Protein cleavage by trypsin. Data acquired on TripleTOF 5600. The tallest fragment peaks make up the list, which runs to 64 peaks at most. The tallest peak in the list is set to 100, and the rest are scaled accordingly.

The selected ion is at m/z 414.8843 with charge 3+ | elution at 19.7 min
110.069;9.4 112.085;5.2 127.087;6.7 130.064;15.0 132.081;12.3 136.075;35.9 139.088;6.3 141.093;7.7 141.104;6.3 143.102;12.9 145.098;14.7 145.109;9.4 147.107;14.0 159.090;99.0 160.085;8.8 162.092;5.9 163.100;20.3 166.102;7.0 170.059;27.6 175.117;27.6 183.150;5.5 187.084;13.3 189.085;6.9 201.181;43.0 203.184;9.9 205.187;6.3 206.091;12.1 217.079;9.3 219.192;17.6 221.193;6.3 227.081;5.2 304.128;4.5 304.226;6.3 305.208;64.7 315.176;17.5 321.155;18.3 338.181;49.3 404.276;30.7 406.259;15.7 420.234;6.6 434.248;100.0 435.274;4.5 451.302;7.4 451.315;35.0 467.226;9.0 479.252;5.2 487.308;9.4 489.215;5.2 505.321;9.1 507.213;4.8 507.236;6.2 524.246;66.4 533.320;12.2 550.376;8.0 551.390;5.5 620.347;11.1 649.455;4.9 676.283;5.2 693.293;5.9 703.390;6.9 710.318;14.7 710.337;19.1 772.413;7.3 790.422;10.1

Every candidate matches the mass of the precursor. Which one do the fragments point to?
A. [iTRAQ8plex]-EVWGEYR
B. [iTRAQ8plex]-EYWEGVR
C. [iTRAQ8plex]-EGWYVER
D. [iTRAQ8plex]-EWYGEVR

Choose A, [iTRAQ8plex]-EVWGEYR. b and y ions that find a matching peak: 7 for A, 2 for B, 2 for C and 2 for D.

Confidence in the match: 99%
Fragment assignments: 434.248 b1 | 159.090 Imm-W | 524.246 y4 | 305.208 cleaved tag | 338.181 y2 | 136.075 Imm-Y | 175.117 y1 | 321.155 y2-17 | 406.259 a1 | 710.318 y5 | 533.320 b2 | 505.321 a2 | 467.226 y3 | 693.293 y5-17 | 112.085 Imm-R-17 | 507.213 y4-17